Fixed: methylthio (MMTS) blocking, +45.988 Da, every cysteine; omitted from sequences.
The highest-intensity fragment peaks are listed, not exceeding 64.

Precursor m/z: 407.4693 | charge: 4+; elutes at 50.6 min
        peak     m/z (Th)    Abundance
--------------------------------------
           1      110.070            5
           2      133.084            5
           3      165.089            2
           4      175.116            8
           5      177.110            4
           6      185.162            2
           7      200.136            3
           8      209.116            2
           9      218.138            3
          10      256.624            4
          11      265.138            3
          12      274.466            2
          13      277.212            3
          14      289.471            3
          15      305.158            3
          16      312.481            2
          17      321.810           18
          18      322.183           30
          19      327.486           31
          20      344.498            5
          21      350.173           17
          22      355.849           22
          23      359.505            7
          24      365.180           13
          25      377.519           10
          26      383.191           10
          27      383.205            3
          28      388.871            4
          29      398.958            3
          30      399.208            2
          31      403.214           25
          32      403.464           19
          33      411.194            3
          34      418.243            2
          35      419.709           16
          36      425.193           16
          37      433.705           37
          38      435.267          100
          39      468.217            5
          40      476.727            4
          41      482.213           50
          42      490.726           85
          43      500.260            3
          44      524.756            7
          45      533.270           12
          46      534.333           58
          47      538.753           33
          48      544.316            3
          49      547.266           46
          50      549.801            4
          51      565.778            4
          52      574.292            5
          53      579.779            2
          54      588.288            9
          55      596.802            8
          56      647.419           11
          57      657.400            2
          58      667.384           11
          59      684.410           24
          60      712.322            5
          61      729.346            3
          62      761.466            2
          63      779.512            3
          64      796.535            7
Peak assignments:
y(3) 435.267
b(8)++ 490.726
y(4) 534.333
b(8)-NH3++ 482.213
b(9)++ 547.266
b(7)++ 433.705
b(9)-NH3++ 538.753
b(8)+++ 327.486
y(2) 322.183
parent-NH3++++ 403.214
parent-NH3++++ isotope 403.464
b(7)-NH3++ 425.193
b(6)++ 365.180
y(5) 647.419
b(10)-NH3++ 588.288
b(10)++ 596.802
y(1) 175.116
immonium H 110.070
b(6)-NH3 712.322
b(4)-NH3++ 256.624
y(9)++ 549.801
y(3)++ 218.138
b(4)++ 265.138
b(7)+++ 289.471
b(6) 729.346
y(2)-NH3 305.158
y(12)+++ 500.260
y(6) 761.466
y(3)-NH3 418.243
What it could be:
1. KREDAEHNLVLFR	firm
Elemental formula: C71H115N23O21
Calculated monoisotopic mass: 1625.8638 Da
Precursor error: -9.6 ppm
Explained intensity: 73%
Backbone bonds with an ion: 9 of 12
Protein: Peripherin (Prph, P15331)
Position in protein: 193-205
Protein's organism: Mus musculus
Residues whose order the peaks leave open: R2-D4, A5-E6

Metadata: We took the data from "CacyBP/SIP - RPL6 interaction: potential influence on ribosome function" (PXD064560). The sample under study is from Mus musculus. NB2a cells transfected with 3xFLAG-CacyBP/SIP or empty vector; lysates immunoprecipitated on anti-FLAG M2 agarose, washed, and beads digested; nanoLC-MS/MS on Evosep One–Orbitrap Exploris 480 or nanoAcquity–Orbitrap Velos. Recorded for this sample: strain: NB2a neuroblastoma cell line; material: cell lysate. The protease here was trypsin.